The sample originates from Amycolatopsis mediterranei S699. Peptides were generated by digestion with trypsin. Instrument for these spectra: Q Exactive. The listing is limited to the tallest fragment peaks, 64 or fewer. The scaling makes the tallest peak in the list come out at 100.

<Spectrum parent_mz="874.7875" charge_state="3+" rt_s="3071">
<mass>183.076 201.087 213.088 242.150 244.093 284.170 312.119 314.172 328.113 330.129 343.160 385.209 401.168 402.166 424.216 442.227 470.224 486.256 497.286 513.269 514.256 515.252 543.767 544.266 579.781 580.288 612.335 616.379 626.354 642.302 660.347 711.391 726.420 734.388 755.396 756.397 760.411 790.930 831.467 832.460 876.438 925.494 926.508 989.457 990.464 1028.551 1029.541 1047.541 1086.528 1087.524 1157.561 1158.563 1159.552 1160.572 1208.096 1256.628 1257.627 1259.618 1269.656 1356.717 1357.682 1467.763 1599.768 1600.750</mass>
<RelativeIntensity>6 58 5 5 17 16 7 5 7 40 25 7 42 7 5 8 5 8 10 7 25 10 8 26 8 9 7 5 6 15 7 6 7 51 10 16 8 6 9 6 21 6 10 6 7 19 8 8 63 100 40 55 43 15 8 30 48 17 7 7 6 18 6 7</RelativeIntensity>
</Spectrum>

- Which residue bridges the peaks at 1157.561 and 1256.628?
  The residue mass of valine (V) is 99.068, which matches the gap of 99.067.

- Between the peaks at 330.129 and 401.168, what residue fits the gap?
  Observed difference: 71.039. Matching residue: alanine (A). Residue mass: 71.037.

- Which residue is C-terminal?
  K = lysine.

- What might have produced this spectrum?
  AEEALQLGIVDQVVAPDDVYAAAHK
Probability correct: 99%
Other candidates: none

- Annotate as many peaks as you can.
  1086.528	y10
201.087	b2
1158.563	y11 iso1
401.168	b4
1157.561	y11
330.129	b3
1256.628	y12
343.160	VDQ internal
514.256	b5
284.170	y2
642.302	b6
497.286	y5
755.396	b7
543.767	y10++
486.256	a5
442.227	EALQ internal
990.464	y9 iso1
328.113	PDD internal
385.209	GIVD internal
660.347	y6
312.119	b3-H2O
989.457	y9
925.494	b9
183.076	b2-H2O
314.172	EAL internal

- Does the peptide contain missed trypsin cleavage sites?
  Missed cleavages: none.